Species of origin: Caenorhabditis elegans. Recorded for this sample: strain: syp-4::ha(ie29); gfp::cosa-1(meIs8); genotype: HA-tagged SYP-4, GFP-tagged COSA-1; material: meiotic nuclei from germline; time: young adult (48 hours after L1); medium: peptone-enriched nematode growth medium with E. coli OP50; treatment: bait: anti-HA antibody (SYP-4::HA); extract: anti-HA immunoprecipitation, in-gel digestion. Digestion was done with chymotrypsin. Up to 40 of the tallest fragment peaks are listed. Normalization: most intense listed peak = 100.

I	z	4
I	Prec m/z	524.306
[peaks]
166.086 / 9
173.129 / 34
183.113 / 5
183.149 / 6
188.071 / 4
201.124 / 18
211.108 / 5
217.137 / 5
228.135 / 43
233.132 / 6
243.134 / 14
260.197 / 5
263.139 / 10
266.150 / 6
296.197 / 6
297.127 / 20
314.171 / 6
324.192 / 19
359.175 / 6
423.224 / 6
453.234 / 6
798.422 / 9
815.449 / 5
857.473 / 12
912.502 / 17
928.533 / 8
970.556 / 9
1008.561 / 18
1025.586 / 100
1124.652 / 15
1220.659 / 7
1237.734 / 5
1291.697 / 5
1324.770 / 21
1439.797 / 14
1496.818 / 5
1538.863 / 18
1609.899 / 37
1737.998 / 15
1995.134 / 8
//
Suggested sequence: VTGVKAVDSLVPIGRGQREL (confidence 99%)
PTMs: none | Theoretical neutral mass: 2093.1957 Da | Intensity explained: 64% | Cleavages seen: 12 of 19 | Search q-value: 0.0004 | Protein match: ATP synthase subunit alpha, mitochondrial (atp-1, Q9XXK1) | Protein positions: 175-194 | Taxon: Caenorhabditis elegans | Cleavage: one end was not made by the enzyme
Annotation: 173.129 a2, 183.113 b2-H2O, 201.124 b2, 243.134 y2-H2O, 798.422 y7-NH3, 815.449 y7, 857.473 b9, 928.533 y8, 970.556 b10, 1008.561 y9-NH3, 1025.586 y9, 1124.652 y10, 1237.734 y11, 1324.770 y12, 1439.797 y13, 1538.863 y14, 1609.899 y15, 1737.998 y16, 1995.134 y19